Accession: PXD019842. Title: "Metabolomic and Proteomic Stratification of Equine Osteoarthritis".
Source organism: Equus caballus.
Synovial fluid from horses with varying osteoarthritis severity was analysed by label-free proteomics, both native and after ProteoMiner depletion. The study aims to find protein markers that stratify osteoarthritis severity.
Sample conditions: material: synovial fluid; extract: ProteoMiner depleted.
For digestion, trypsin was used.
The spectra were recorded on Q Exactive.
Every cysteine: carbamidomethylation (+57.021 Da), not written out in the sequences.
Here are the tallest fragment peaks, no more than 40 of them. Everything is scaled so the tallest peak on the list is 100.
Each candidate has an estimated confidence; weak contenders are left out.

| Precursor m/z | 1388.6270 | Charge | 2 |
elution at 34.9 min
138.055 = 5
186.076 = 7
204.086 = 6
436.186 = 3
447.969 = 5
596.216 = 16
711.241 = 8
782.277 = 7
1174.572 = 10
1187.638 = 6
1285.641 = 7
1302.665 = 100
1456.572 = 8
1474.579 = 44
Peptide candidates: unassigned